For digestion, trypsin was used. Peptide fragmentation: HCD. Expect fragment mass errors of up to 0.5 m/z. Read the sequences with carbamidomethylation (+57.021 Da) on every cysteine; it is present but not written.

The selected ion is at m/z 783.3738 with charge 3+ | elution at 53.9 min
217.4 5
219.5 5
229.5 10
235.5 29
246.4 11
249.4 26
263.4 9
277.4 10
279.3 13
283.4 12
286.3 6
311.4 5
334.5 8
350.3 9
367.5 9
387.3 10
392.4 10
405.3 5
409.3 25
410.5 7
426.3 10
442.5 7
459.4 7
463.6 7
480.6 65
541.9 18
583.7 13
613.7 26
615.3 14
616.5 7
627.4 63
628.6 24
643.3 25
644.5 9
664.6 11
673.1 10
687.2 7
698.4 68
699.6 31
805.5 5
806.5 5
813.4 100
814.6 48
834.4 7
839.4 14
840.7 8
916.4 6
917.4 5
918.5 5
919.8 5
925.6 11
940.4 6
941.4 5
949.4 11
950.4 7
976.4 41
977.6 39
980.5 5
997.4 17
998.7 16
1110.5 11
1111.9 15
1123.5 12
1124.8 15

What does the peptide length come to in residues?
20 residues long.

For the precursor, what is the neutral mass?
Applying (m/z − 1.00728) × 3 yields 2347.100 Da.

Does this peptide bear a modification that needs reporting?
No, none to report.

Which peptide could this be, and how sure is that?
{"YLDNHPVTGIDFYDAFAYAR": "confident"}

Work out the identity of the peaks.
y3 (409.3) | y5 (627.4) | y6 (698.4) | y7 (813.4) | y8 (976.4) | y9 (1123.5) | b5 (643.3) | b7 (839.4) | b8 (940.4) | b9 (997.4) | b10 (1110.5) | b11++ (613.7) | b9-NH3 (980.5) | a5 or y16+++ (615.3) | y3 isotope (410.5) | y6 isotope (699.6)

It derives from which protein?
Uncharacterized protein YfmG (yfmG, O34722), residues 290 to 309.

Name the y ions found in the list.
y3, y5, y6, y7, y8 and y9.

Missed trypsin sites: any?
No, none.

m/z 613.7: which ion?
The m/z 613.7 peak is b11++, meaning the first 11 residues (YLDNHPVTGID), charge 2+.